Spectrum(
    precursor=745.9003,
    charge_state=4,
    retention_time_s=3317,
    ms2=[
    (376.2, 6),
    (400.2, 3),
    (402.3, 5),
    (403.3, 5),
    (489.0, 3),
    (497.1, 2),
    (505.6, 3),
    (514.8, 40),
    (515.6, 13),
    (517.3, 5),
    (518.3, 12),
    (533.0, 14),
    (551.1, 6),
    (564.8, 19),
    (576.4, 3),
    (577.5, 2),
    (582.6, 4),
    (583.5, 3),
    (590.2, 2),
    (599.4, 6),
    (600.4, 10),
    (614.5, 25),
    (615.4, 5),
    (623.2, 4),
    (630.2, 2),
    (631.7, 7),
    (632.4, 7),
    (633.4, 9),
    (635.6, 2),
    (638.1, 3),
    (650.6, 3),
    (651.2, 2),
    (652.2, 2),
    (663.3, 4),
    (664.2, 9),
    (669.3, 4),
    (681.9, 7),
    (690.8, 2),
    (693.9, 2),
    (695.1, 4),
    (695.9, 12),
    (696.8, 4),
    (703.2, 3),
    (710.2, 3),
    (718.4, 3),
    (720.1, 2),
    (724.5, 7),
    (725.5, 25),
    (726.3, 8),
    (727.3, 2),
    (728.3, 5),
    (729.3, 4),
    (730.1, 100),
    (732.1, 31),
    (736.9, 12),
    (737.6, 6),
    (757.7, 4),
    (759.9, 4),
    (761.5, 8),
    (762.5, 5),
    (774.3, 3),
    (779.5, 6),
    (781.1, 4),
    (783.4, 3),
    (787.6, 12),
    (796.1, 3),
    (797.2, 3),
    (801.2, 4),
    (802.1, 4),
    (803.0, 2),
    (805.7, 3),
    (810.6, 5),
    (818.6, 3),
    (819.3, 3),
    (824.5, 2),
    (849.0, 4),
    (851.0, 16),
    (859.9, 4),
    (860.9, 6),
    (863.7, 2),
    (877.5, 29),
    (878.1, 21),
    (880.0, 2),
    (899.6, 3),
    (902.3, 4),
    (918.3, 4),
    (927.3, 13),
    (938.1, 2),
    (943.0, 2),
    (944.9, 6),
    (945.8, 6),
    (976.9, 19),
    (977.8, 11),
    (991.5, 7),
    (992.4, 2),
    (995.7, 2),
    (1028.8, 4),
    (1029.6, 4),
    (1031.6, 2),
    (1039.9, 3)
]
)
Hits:
1. [+229.1629]-GIPMESM[+15.9949]HVYQTVPHPGIQGSLK[+229.1629]	weak, 55%
2. [+229.1629]-GIPM[+15.9949]ESMHVYQTVPHPGIQGSLK[+229.1629]	weak, 40%
Too few site-determining ions to place the modification firmly.
Protein: Uroporphyrinogen-III synthase (Uros, P51163)
Position in protein: 159-181
Peak annotations, taking the likeliest candidate: 376.2 is y1; 576.4 is y3; 633.4 is y4; 761.5 is y5; 514.8 is y8(2+); 732.1 is y12(2+); 877.5 is y14(2+); 927.3 is y15(2+); 664.2 is y16(3+); 400.2 is b2; 991.5 is b7; 564.8 is b8(2+); 614.5 is b9(2+); 695.9 is b10(2+); 976.9 is b15(2+); 851.0 is b13-H2O(2+); 600.4 is a4; 762.5 is y5 iso1; 992.4 is b7 iso1

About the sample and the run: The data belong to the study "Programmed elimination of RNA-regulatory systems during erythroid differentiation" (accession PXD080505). Species in the dataset: Homo sapiens and Mus musculus. The sample: material: sorted blood reticulocytes; method: TMT multiplexed, SPS-MS3 with FAIMS; fraction: BPRP fraction 12. Protease for the digest: trypsin. Fragmentation mode: CID. Fragment m/z values are accurate only to about 0.5.